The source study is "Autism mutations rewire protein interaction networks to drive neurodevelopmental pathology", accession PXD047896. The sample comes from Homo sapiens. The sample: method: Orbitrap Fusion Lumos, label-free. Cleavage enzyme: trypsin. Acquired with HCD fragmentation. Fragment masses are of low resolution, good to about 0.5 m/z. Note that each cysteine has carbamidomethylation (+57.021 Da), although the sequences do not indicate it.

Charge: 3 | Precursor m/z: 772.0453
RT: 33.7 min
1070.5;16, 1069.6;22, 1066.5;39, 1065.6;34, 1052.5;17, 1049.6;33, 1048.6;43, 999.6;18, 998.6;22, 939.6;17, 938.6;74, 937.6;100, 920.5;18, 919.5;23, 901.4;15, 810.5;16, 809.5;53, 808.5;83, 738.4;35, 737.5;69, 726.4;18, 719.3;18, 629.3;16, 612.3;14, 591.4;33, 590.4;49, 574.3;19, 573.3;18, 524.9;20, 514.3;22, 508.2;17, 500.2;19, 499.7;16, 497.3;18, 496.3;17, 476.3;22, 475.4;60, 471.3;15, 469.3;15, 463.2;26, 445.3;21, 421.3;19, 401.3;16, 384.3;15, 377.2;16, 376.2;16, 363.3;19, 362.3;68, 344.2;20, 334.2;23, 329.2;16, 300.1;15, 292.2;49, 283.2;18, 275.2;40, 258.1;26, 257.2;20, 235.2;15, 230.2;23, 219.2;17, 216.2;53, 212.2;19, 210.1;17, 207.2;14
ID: (+43.01)-KQTIDNSQGAYQEAFDISKK
P(correct): 90%
Mods: carbamylation on the N-terminus
Error: -4.2 ppm
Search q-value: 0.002
Organism: Homo sapiens
Order not shown by the fragments: K1-T3, N6-Y11
Peak labels: 275.2 [y_2] | 362.3 [y_3] | 475.4 [y_4] | 590.4 [y_5] | 737.5 [y_6] | 808.5 [y_7] | 937.6 [y_8] | 469.3 [y_8^2] | 1065.6 [y_9] | 401.3 [b_3] | 514.3 [b_4] | 629.3 [b_5] | 919.5 [y_8-H2O] | 1048.6 [y_9-NH3] | 283.2 [b_2-NH3] | 384.3 [b_3-NH3] | 496.3 [b_4-H2O] | 497.3 [b_4-NH3] | 612.3 [b_5-NH3] | 726.4 [b_6-NH3] | 998.6 [b_9-NH3] | 363.3 [y_3 iso1] | 476.3 [y_4 iso1] | 738.4 [y_6 iso1] | 809.5 [y_7 iso1] | 938.6 [y_8 iso1] | 1049.6 [y_9-NH3 iso1]